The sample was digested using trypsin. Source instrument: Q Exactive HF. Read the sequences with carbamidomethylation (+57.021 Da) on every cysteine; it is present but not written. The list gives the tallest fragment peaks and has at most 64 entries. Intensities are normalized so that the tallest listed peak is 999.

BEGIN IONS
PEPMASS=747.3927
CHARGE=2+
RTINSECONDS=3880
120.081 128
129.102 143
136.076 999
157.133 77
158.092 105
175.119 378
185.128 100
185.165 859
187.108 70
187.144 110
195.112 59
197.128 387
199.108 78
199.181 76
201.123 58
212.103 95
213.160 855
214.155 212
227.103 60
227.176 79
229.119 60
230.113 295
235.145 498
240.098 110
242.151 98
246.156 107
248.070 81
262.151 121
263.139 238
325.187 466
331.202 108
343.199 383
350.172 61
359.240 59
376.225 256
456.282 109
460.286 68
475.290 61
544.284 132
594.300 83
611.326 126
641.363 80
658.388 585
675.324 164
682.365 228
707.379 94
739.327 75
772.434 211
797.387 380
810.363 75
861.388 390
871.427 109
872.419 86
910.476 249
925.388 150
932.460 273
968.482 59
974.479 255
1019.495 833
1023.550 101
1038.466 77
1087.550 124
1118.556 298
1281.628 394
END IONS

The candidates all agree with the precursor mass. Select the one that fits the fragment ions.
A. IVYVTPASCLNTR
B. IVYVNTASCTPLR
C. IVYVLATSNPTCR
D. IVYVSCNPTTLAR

Candidate D. Ion matches (b and y): 7 for A, 7 for B, 7 for C and 13 for D.

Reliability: near certain
Annotation: 175.119 is y1 | 246.156 is y2 | 359.240 is y3 | 460.286 is y4 | 658.388 is y6 | 772.434 is y7 | 932.460 is y8 | 1019.495 is y9 | 1118.556 is y10 | 1281.628 is y11 | 213.160 is b2 | 376.225 is b3 | 475.290 is b4 | 158.092 is y1-NH3 | 641.363 is y6-NH3 | 185.165 is a2 | 187.108 is int(VS) | 199.108 is int(PT) | 212.103 is int(NP) | 235.145 is int(VY-CO) | 248.070 is int(SC) | 263.139 is int(VY) | 350.172 is int(YVS) | 136.076 is Y immonium
Probable co-eluting peptide: LAQSGHLPTVNLNASTGVSNSHNHGSALPPETPANSR/5 at m/z 747.38, with 185.128 is b2 | 262.151 is y2 | 544.284 is y5 | 594.300 is b6 | 707.379 is b7 | 871.427 is y8 | 968.482 is y9